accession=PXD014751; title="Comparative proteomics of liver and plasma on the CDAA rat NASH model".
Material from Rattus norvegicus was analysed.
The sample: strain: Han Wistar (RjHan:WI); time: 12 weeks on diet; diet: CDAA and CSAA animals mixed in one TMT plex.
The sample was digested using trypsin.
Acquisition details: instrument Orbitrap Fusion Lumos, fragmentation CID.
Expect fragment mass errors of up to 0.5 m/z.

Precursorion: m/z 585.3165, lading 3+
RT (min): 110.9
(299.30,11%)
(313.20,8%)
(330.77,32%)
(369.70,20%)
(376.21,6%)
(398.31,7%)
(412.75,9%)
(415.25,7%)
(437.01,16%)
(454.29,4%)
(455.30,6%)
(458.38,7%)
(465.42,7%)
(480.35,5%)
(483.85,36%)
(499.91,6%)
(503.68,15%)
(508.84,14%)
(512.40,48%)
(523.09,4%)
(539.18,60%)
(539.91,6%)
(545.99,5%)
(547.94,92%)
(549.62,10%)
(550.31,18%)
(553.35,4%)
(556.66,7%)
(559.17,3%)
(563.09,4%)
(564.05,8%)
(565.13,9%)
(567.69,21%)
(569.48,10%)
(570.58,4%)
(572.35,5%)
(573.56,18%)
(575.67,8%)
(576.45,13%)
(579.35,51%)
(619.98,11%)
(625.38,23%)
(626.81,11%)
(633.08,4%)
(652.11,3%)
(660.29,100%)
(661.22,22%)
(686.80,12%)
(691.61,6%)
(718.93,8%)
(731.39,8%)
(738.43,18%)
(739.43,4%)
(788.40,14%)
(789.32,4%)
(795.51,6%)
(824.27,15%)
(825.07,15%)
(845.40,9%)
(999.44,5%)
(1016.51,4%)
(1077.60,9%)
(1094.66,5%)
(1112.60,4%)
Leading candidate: [+229.1629]-ANPIIGNGGAPDTTAR
How sure: very high, 99%
PTMs: a TMT 6/10/11-plex tag on the N-terminus | Bond coverage: 8 of 15 | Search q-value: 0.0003 | From protein: Carbamoyl-phosphate synthase [ammonia], mitochondrial (Cps1, P07756) | Organism: Rattus norvegicus | Neutral mass: 1752.928 Da | Cleavage: one end was not made by the enzyme
Assigned peaks: y6 660.29 | y6^2 330.77 | y7 731.39 | y8 788.40 | y9 845.40 | y10^2 480.35 | y11 1016.51 | y11^2 508.84 | y12^2 565.13 | b2 415.25 | b4 625.38 | b4^2 313.20 | b5 738.43 | b5^2 369.70 | b6 795.51 | b8^2 483.85 | b10 1094.66 | b10^2 547.94 | y11-17 999.44 | b10-17 1077.60 | b9^2 or b3 512.40 | precursor-18^3 579.35 | y6 iso1 661.22 | b5 iso1 739.43 | y8 iso1 789.32